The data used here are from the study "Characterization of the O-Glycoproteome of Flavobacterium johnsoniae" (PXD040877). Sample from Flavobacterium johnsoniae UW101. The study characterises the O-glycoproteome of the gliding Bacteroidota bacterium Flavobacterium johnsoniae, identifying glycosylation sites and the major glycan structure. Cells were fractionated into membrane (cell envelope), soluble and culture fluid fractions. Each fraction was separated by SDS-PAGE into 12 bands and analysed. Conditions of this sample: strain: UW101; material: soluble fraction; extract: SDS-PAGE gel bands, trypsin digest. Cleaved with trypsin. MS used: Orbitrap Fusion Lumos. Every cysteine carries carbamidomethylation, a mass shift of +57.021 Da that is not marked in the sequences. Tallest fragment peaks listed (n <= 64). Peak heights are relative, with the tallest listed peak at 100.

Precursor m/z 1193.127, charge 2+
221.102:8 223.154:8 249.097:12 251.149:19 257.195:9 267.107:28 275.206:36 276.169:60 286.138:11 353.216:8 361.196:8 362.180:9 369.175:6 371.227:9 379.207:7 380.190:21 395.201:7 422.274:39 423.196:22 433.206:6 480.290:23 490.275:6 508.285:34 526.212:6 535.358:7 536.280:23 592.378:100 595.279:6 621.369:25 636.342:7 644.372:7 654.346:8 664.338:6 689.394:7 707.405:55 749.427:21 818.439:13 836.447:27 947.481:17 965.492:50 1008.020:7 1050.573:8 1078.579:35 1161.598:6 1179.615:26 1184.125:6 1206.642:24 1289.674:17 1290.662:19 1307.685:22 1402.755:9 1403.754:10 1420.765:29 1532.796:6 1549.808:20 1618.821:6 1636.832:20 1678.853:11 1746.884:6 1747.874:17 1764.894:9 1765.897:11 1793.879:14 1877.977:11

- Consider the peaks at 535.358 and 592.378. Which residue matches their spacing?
  Here the gap is 57.020, a match for glycine (G) with its residue mass of 57.021.

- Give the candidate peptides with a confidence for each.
    IKEHLQSELQTIEEN(deam)GIFKK | very high

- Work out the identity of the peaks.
  223.154 = int HL-CO, 249.097 = int EH-H2O, 251.149 = int HL, 257.195 = y2-H2O, 267.107 = int EH, 275.206 = y2, 276.169 = int FK, 286.138 = int N(deam)GI, 353.216 = b3-H2O, 362.180 = int EHL-H2O, 371.227 = b3, 379.207 = int HLQ, 380.190 = int EHL, 395.201 = int KEH, 422.274 = y3, 433.206 = int N(deam)GIF, 480.290 = a4, 490.275 = b4-H2O, 508.285 = b4, 535.358 = y4, 592.378 = y5, 621.369 = b5, 654.346 = b11^2, 707.405 = y6, 749.427 = b6, 818.439 = b7-H2O, 947.481 = b8-H2O, 965.492 = b8, 1008.020 = y17^2, 1078.579 = b9, 1161.598 = y10-H2O, 1179.615 = y10, 1184.125 = p-H2O^2, 1206.642 = b10, 1289.674 = b11-H2O, 1290.662 = b11-NH3, 1307.685 = b11, 1402.755 = b12-H2O, 1403.754 = b12-NH3, 1420.765 = b12, 1532.796 = b13-NH3, 1549.808 = b13, 1618.821 = y14-H2O, 1636.832 = y14, 1678.853 = b14, 1746.884 = y15-H2O, 1747.874 = y15-NH3, 1764.894 = y15, 1765.897 = y15 13C, 1793.879 = b15, 1877.977 = y16

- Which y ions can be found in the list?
  y2, y3, y4, y5, y6, y10, y14, y15, y16 and y17.